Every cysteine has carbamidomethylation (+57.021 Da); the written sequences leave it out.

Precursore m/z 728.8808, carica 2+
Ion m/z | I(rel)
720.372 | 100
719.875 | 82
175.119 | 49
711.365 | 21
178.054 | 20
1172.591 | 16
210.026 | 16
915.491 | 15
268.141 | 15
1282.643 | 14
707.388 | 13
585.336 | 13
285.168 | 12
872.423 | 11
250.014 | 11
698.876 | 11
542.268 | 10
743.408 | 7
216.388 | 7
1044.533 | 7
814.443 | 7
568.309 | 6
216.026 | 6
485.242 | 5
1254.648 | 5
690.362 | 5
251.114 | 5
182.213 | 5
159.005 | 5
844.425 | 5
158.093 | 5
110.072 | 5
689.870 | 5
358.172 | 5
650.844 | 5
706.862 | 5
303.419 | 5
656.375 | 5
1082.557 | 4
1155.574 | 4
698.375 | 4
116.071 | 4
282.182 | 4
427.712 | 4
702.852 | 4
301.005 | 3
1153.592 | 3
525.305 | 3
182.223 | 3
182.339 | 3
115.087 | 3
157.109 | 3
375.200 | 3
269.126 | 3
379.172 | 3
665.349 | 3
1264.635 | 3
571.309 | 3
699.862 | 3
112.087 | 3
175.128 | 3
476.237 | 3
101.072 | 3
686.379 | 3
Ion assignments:
- 175.119: y1 +R
- 375.200: y3 +AE
- 585.336: y5 +PL
- 656.375: y6 +A
- 743.408: y7 +S
- 814.443: y8 +A
- 915.491: y9 +T
- 1044.533: y10 +E
- 1172.591: y11 +Q
- 285.168: b2 +QR
- 542.268: b4 +QE
- 872.423: b8
- 485.242: b9²⁺ +P
- 1082.557: b10 +L
- 1153.592: b11 +A
- 1282.643: b12 +E
- 157.109: y1-H2O
- 158.093: y1-NH3
- 358.172: y3-NH3
- 568.309: y5-NH3
- 1155.574: y11-NH3
- 268.141: b2-NH3
- 427.712: b8-H2O²⁺
- 476.237: b9-H2O²⁺
- 1264.635: b12-H2O
- 101.072: a1
- 844.425: a8
- 1254.648: a12
- 719.875: prec-H2O²⁺
- 720.372: prec-NH3²⁺
- 282.182: internal APL
- 112.087: immonium R-NH3
Candidates:
1. QRQETASAPLAER	0.99
Modified residues: none; Formula: C59H101N21O22; Calculated mass: 1455.7430 Da; Precursor error: +2.8 ppm; Intensity explained: 69%; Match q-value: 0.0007; Observed mass: 1455.747 Da; Residues the ladder does not order: Q1-R2

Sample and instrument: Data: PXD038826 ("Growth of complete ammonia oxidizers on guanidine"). Taxon: Candidatus Nitrospira inopinata. The protein sample was treated with trypsin for digestion. Fragmentation was carried out by HCD, with Q Exactive HF as the instrument.